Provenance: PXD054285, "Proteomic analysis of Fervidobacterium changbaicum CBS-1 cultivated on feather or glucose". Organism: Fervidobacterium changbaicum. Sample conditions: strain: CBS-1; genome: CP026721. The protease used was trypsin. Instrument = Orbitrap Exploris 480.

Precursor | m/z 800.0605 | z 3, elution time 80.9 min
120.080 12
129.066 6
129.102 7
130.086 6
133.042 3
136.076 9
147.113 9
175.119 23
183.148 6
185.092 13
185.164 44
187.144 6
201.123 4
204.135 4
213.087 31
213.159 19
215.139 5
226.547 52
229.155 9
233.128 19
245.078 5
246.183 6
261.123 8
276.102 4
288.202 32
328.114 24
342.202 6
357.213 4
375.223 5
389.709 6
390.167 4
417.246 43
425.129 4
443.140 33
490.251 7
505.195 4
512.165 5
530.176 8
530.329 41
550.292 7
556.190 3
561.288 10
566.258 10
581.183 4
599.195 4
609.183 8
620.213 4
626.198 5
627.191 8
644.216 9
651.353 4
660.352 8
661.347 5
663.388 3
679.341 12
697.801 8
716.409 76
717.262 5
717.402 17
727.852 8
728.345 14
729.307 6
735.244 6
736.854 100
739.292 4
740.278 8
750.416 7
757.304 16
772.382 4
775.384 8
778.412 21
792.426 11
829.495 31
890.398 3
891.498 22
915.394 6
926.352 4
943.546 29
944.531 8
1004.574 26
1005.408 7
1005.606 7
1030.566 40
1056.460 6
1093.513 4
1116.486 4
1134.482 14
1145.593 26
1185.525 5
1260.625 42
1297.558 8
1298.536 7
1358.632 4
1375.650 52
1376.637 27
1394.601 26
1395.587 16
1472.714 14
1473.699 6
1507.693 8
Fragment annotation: 129.102 = y1-H2O | 130.086 = y1-NH3 | 136.076 = immonium Y | 147.113 = y1 | 185.164 = a2 | 213.159 = b2 | 229.155 = y2-NH3 | 246.183 = y2 | 342.202 = b3 | 357.213 = y3-H2O | 375.223 = y3 | 389.709 = b7++ | 390.167 = internal-PYE | 490.251 = y4 | 505.195 = internal-PYED | 561.288 = y5 | 660.352 = y6 | 697.801 = y12++ | 735.244 = internal-PYEDDD | 750.416 = a7 | 775.384 = y7 | 778.412 = b7 | 890.398 = y8 | 891.498 = b8 | 1004.574 = b9 | 1093.513 = y19++ | 1116.486 = y10-H2O | 1134.482 = y10 | 1297.558 = y11 | 1394.601 = y12 | 1507.693 = y13
Proposed sequence: IVELADHILPYEDDDVADEVK
Confidence: 0.99
Chemical formula: C106H164N24O39
Monoisotopic mass: 2397.1588 Da
Precursor mass error: +0.4 ppm
Measured neutral mass: 2397.160 Da
Order not shown by the fragments: I1-V2, L4-H7, E12-D13